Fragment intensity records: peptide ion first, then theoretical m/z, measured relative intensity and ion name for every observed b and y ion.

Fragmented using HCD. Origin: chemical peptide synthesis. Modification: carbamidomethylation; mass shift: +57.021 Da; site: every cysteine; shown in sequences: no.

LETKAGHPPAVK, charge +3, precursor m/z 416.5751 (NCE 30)
147.1128 : 65.0 = y1
243.1339 : 45.0 = b2
246.1812 : 12.0 = y2
256.1656 : 51.0 = y5²⁺
414.2711 : 46.0 = y4
452.7718 : 13.0 = y9²⁺
501.7720 : 10.0 = b10²⁺
503.2956 : 49.0 = y10²⁺
511.3239 : 100.0 = y5
567.8170 : 38.0 = y11²⁺
705.4042 : 17.0 = y7
737.3940 : 33.0 = b7
776.4413 : 41.0 = y8

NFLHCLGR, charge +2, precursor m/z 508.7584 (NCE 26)
175.1190 : 7.0 = y1
232.1404 : 6.0 = y2
262.1186 : 43.0 = b2
321.6606 : 34.0 = y5²⁺
345.2245 : 7.0 = y3
375.2027 : 24.0 = b3
378.2027 : 42.0 = y6²⁺
451.7369 : 21.0 = y7²⁺
505.2551 : 45.0 = y4
512.2616 : 9.0 = b4
642.3140 : 100.0 = y5
672.2922 : 3.0 = b5
755.3981 : 61.0 = y6
785.3763 : 2.0 = b6
902.4665 : 2.0 = y7

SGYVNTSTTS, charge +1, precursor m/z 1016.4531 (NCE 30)
207.0975 : 7.0 = y2
308.1241 : 100.0 = b3
407.1925 : 31.0 = b4
496.2249 : 5.0 = y5
521.2354 : 14.0 = b5
610.2679 : 9.0 = y6
622.2831 : 25.0 = b6
709.3151 : 8.0 = b7
810.3629 : 3.0 = b8
911.4105 : 2.0 = b9

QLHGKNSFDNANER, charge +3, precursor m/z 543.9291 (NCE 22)
603.2845 : 25.0 = y5
626.2892 : 50.0 = y11²⁺
694.8187 : 100.0 = y12²⁺

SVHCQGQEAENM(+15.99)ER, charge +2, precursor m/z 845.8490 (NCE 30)
175.1190 : 8.0 = y1
304.1616 : 4.0 = y2
324.1666 : 47.0 = b3
484.1973 : 18.0 = b4
565.2399 : 7.0 = y4
612.2559 : 11.0 = b5
669.2773 : 4.0 = b6
694.2825 : 3.0 = y5
752.7988 : 100.0 = y12²⁺
765.3196 : 15.0 = y6
797.3359 : 5.0 = b7
802.3330 : 4.0 = y13²⁺
894.3622 : 14.0 = y7
926.3785 : 4.0 = b8
1079.4423 : 27.0 = y9
1126.4583 : 9.0 = b10
1207.5007 : 18.0 = y10
1367.5315 : 28.0 = y11
1516.5791 : 3.0 = b13

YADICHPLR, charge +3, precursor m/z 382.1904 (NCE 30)
175.1190 : 34.0 = y1
193.1315 : 5.0 = y3²⁺
235.1077 : 7.0 = b2
261.6610 : 16.0 = y4²⁺
288.2030 : 6.0 = y2
341.6763 : 29.0 = y5²⁺
350.1347 : 4.0 = b3
385.2558 : 100.0 = y3
398.2184 : 18.0 = y6²⁺
455.7318 : 22.0 = y7²⁺
491.2504 : 23.0 = y8²⁺
522.3147 : 58.0 = y4
682.3453 : 60.0 = y5
795.4294 : 11.0 = y6
910.4564 : 2.0 = y7

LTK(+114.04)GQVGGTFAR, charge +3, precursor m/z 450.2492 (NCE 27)
175.1190 : 5.0 = y1
197.1159 : 1.0 = y3²⁺
215.1390 : 7.0 = b2
246.1561 : 5.0 = y2
247.6397 : 3.0 = y4²⁺
321.6821 : 3.0 = b5²⁺
354.1954 : 2.0 = y7²⁺
393.2245 : 24.0 = y3
457.2769 : 3.0 = b3
494.2722 : 10.0 = y4
514.2984 : 1.0 = b4
551.2936 : 34.0 = y5
552.2958 : 9.0 = b10²⁺
567.8044 : 7.0 = y10²⁺
608.3151 : 100.0 = y6
618.3282 : 7.0 = y11²⁺
642.3569 : 26.0 = b5
707.3835 : 15.0 = y7
741.4254 : 4.0 = b6
835.4421 : 1.0 = y8
892.4636 : 6.0 = y9

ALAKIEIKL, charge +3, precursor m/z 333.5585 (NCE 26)
132.1019 : 22.0 = y1
185.1284 : 27.0 = b2
260.1969 : 56.0 = y2
372.2549 : 40.0 = y6²⁺
373.2809 : 31.0 = y3
407.7735 : 100.0 = y7²⁺
464.3155 : 32.0 = y8²⁺
502.3235 : 31.0 = y4
615.4076 : 81.0 = y5
626.3872 : 2.0 = b6
743.5026 : 17.0 = y6
814.5397 : 14.0 = y7

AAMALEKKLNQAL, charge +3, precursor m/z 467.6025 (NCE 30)
132.1019 : 72.5 = y1
143.0815 : 60.4 = b2
203.1390 : 18.7 = y2
274.1220 : 38.5 = b3
331.1976 : 3.3 = y3
345.1591 : 15.4 = b4
407.7609 : 6.6 = y7²⁺
458.2432 : 6.6 = b5
472.2822 : 6.6 = y8²⁺
478.7835 : 2.2 = b9²⁺
528.8242 : 26.4 = y9²⁺
535.8050 : 4.4 = b10²⁺
558.3246 : 7.7 = y5
564.3428 : 63.7 = y10²⁺
599.8343 : 7.7 = b11²⁺
629.8630 : 100.0 = y11²⁺
665.3816 : 59.3 = y12²⁺
686.4196 : 9.9 = y6
814.5145 : 18.7 = y7
943.5571 : 18.7 = y8
1056.6411 : 7.7 = y9
1127.6783 : 7.7 = y10

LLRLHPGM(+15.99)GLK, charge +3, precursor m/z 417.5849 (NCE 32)
147.1128 : 25.0 = y1
227.1754 : 2.0 = b2
260.1969 : 3.0 = y2
309.6676 : 42.0 = y6²⁺
317.2183 : 23.0 = y3
365.7398 : 2.0 = b6²⁺
383.2765 : 21.0 = b3
394.2505 : 23.0 = b7²⁺
467.7682 : 13.0 = b8²⁺
496.2789 : 19.0 = b9²⁺
496.3606 : 11.0 = b4
521.2752 : 19.0 = y5
569.3317 : 4.0 = y10²⁺
618.3279 : 23.0 = y6
633.4195 : 100.0 = b5
787.4937 : 2.0 = b7

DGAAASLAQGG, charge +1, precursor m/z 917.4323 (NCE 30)
244.0928 : 80.0 = b3
261.1194 : 46.7 = y3
315.1299 : 100.0 = b4
332.1565 : 20.0 = y4
386.1670 : 86.7 = b5
473.1991 : 63.3 = b6
586.2831 : 86.7 = b7
657.3203 : 70.0 = b8
785.3788 : 18.3 = b9

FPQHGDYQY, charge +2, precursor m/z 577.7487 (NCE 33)
182.0812 : 100.0 = y1
245.1284 : 8.0 = b2
341.6508 : 26.0 = b6²⁺
373.1870 : 5.0 = b3
423.1825 : 16.0 = b7²⁺
487.2118 : 10.0 = b8²⁺
504.2145 : 3.0 = y8²⁺
510.2459 : 22.0 = b4
567.2674 : 9.0 = b5
682.2944 : 84.0 = b6
782.3104 : 7.0 = y6
845.3577 : 86.0 = b7
973.4163 : 45.0 = b8
1007.4218 : 9.0 = y8